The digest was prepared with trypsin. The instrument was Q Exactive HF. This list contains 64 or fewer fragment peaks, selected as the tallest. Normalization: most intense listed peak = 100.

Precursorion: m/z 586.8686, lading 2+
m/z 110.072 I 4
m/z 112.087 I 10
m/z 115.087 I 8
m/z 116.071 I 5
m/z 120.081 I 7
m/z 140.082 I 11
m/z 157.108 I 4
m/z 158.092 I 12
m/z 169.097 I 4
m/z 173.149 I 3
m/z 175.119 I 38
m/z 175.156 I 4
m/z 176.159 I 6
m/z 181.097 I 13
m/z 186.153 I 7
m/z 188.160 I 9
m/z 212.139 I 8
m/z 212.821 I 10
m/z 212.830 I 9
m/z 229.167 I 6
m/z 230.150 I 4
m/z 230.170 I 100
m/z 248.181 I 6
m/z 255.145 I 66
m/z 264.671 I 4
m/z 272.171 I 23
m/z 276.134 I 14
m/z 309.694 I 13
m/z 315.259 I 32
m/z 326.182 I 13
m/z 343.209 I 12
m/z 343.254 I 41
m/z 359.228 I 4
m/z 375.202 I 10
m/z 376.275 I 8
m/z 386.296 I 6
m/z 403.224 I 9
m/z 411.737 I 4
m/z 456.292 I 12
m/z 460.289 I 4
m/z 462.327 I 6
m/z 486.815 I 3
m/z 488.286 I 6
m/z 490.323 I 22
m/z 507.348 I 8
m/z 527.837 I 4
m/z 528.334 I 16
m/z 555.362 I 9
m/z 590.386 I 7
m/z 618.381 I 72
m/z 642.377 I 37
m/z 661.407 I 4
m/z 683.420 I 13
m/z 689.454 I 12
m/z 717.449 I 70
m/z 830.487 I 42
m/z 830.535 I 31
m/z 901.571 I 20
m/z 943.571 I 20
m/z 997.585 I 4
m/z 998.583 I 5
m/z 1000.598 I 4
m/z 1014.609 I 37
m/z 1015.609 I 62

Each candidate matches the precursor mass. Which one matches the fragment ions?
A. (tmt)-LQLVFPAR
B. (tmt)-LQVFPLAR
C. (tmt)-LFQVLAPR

Answer: C
A count of matched b and y ions gives 5 for A, 5 for B and 13 for C.

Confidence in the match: firm
Peak annotations:
112.087,R-NH3 immonium
120.081,F immonium
157.108,y1-H2O
158.092,y1-NH3
169.097,internal-AP
175.119,y1
230.170,tag ion
255.145,y2-NH3
272.171,y2
276.134,internal-FQ
315.259,a1
326.182,y3-NH3
343.209,y3
343.254,b1
375.202,internal-FQV
456.292,y4
462.327,a2
488.286,internal-FQVL
490.323,b2
555.362,y5
590.386,a3
618.381,b3
683.420,y6
689.454,a4
717.449,b4
830.487,y7
830.535,b5
901.571,b6